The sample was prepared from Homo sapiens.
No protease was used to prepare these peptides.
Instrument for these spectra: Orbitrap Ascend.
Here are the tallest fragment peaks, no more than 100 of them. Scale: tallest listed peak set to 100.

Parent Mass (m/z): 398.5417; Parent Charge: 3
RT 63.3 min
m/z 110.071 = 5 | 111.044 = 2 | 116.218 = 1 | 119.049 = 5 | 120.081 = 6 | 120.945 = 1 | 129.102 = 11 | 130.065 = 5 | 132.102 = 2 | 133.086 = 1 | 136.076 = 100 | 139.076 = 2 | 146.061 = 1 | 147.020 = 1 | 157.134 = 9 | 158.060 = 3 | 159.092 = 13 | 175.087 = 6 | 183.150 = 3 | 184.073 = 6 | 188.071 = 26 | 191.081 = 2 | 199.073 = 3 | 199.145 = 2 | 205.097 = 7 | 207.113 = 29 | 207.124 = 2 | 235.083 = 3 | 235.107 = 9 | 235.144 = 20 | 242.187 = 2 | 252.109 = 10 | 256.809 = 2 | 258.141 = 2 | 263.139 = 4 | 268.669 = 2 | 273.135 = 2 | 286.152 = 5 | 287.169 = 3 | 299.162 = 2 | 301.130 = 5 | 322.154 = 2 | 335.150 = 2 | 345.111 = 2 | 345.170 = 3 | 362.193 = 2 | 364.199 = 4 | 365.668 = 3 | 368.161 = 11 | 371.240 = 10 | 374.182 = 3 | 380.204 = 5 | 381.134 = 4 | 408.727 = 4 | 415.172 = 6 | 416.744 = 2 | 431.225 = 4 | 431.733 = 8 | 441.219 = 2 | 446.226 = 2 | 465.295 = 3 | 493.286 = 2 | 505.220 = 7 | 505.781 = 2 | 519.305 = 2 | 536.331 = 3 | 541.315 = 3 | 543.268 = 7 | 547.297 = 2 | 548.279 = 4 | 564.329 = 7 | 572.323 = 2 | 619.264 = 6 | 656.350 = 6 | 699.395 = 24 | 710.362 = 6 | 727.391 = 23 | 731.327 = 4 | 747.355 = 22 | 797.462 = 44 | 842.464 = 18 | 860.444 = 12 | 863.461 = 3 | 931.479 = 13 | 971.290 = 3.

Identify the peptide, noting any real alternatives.
1. VYAIKNHYW (confident)

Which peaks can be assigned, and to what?
mz,ion
110.071,immonium H
136.076,immonium Y
159.092,immonium W
205.097,y1
235.144,a2
263.139,b2
365.668,y5-NH3 2+
368.161,y2
374.182,y5 2+
380.204,KNH internal
415.172,NHY internal
493.286,IKNH internal
505.220,y3
543.268,KNHY internal
619.264,y4
747.355,y5
860.444,y6
931.479,y7

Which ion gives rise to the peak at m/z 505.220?
The signal at m/z 505.220 corresponds to y3, namely the last 3 residues (HYW), charge 1+.